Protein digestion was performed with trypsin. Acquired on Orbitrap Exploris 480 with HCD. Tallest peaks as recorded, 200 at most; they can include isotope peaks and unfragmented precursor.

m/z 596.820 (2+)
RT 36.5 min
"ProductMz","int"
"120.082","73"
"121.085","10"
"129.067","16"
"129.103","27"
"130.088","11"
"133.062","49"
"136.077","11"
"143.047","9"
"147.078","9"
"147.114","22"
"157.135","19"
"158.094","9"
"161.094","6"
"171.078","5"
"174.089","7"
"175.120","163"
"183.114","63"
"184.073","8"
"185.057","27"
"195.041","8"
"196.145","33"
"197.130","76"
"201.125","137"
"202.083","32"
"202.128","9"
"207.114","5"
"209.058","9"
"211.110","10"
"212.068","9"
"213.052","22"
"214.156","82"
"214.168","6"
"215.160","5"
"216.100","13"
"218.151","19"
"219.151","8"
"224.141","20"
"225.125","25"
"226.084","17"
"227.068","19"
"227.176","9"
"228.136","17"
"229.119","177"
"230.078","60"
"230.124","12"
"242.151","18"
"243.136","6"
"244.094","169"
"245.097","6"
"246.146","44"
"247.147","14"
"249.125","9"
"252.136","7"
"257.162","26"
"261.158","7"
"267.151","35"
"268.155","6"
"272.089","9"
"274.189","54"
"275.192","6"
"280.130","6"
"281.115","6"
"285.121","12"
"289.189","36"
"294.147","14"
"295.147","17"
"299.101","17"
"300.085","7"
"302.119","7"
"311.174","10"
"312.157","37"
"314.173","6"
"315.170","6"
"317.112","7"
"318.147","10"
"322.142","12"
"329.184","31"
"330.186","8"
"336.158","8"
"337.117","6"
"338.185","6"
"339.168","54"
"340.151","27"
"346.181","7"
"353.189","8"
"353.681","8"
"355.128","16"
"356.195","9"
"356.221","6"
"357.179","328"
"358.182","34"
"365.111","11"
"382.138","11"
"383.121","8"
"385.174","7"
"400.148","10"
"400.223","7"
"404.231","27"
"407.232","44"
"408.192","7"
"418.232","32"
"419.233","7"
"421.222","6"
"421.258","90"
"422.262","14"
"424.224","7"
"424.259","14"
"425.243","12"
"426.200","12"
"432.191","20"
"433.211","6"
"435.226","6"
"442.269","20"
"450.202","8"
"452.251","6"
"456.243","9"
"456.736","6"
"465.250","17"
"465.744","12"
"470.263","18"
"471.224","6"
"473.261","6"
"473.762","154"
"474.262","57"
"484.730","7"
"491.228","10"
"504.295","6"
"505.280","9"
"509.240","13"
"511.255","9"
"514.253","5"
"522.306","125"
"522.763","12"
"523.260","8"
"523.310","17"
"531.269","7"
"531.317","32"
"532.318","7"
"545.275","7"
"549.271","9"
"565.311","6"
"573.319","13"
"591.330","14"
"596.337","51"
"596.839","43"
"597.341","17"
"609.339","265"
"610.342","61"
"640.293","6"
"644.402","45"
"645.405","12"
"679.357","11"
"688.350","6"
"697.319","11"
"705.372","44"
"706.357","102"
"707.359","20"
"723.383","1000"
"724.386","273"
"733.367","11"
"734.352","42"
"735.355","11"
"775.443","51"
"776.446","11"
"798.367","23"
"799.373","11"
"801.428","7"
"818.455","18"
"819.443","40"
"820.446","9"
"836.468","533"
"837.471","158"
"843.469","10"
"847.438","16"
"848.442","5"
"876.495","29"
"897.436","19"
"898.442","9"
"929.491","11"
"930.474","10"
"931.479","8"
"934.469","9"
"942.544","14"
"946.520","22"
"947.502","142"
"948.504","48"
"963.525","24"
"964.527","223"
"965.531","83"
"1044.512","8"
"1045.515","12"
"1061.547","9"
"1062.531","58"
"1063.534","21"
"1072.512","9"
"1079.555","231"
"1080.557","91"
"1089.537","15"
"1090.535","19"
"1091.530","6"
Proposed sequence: LDQINSTFVR (confidence 99%)
Bonds covered: 9 of 9
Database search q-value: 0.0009
Observed mass: 1191.625 Da
Peptide ends: one end was not made by the enzyme
Residues the ladder does not order: none
Fragment annotation: 120.082 = immonium F, 121.085 = immonium F iso1, 158.094 = y(1)-NH3, 174.089 = internal NS-CO, 175.120 = y(1), 184.073 = internal NS-H2O, 201.125 = a(2), 202.083 = internal NS, 202.128 = a(2) iso1, 211.110 = b(2)-H2O, 214.156 = internal QI-CO, 215.160 = internal QI-CO iso1, 216.100 = internal DQ-CO, 219.151 = internal FV-CO, 228.136 = internal IN, 229.119 = b(2), 230.124 = b(2) iso1, 242.151 = internal QI, 244.094 = internal DQ, 245.097 = internal DQ iso1, 247.147 = internal FV, 249.125 = internal TF, 257.162 = y(2)-NH3, 274.189 = y(2), 275.192 = y(2) iso1, 315.170 = internal INS, 318.147 = internal STF-H2O, 329.184 = a(3), 330.186 = a(3) iso1, 336.158 = internal STF, 339.168 = b(3)-H2O, 340.151 = b(3)-NH3, 353.189 = y(6)-H2O^2+, 353.681 = y(6)-NH3^2+, 356.195 = internal QIN, 357.179 = b(3), 358.182 = b(3) iso1, 404.231 = y(3)-NH3, 421.258 = y(3), 422.262 = y(3) iso1, 435.226 = internal STFV, 442.269 = a(4), 450.202 = internal NSTF, 452.251 = b(4)-H2O, 470.263 = b(4), 471.224 = internal DQIN, 473.762 = y(8)-H2O^2+, 474.262 = y(8)-H2O^2+ iso1, 504.295 = y(4)-H2O, 505.280 = y(4)-NH3, 522.306 = y(4), 523.310 = y(4) iso1, 591.330 = y(5)-H2O, 609.339 = y(5), 610.342 = y(5) iso1, 705.372 = y(6)-H2O, 706.357 = y(6)-NH3, 707.359 = y(6)-NH3 iso1, 723.383 = y(6), 724.386 = y(6) iso1, 818.455 = y(7)-H2O, 819.443 = y(7)-NH3, 820.446 = y(7)-NH3 iso1, 836.468 = y(7), 837.471 = y(7) iso1, 946.520 = y(8)-H2O, 947.502 = y(8)-NH3, 948.504 = y(8)-NH3 iso1, 964.527 = y(8), 965.531 = y(8) iso1, 1061.547 = y(9)-H2O, 1062.531 = y(9)-NH3, 1063.534 = y(9)-NH3 iso1, 1079.555 = y(9), 1080.557 = y(9) iso1